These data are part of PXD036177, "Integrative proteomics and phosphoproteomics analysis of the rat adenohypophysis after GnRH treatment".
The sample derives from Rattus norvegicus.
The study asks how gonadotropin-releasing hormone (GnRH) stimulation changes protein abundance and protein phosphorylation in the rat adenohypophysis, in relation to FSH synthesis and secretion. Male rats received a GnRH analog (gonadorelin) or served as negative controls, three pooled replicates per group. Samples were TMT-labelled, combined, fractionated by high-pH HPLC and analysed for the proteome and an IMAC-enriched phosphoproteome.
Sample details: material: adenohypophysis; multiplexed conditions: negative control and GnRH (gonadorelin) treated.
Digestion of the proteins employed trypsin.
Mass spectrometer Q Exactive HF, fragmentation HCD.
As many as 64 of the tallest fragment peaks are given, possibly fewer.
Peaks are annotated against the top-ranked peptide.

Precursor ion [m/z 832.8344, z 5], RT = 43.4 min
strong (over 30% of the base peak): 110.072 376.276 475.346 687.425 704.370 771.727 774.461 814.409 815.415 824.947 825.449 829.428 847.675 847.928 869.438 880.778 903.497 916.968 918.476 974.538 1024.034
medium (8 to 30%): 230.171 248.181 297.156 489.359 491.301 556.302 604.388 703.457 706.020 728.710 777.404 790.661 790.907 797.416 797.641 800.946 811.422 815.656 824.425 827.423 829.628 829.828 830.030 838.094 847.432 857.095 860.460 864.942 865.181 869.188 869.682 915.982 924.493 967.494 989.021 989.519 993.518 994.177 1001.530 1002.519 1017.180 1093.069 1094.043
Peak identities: 376.28 -> y1, 475.35 -> y2, 687.43 -> y4, 774.46 -> y5, 903.50 -> y6, 974.54 -> y7, 556.30 -> y8²⁺, 704.37 -> y11²⁺, 824.95 -> y14²⁺, 860.46 -> y15²⁺, 924.49 -> y16²⁺, 989.02 -> y17²⁺, 916.97 -> b14²⁺, 967.49 -> b15²⁺, 1024.03 -> b16²⁺, 728.71 -> b17³⁺, 771.73 -> b18³⁺, 814.41 -> b19³⁺, 838.09 -> b20³⁺, 857.10 -> b21³⁺, 880.78 -> b22³⁺, 918.48 -> b23³⁺, 993.52 -> b25³⁺, 1017.18 -> b26³⁺, 915.98 -> y16-NH3²⁺, 829.43 -> parent-NH3⁵⁺, 297.16 -> int. PQA, 110.07 -> imm(H), 230.17 -> cleaved tag, 825.45 -> y14²⁺ isotope, 829.63 -> parent-NH3⁵⁺ isotope, 829.83 -> parent-NH3⁵⁺ 2nd isotope, 830.03 -> parent-NH3⁵⁺ 3rd isotope, 989.52 -> y17²⁺ isotope
Candidate: (tmt)-DVAEEISNYRPTIDTLHEQAGALPQAHAESPDVK(tmt)
How sure: secure, 99%
Mods: a TMT 6/10/11-plex tag on the N-terminus and a TMT 6/10/11-plex tag on K34
Elemental formula: C175[13C]8H289N47[15N]2O61
Cleavages seen: 18 of 33
Observed mass: 4159.136 Da
Residues the ladder does not order: D1-D14, P24-Q25, P31-D32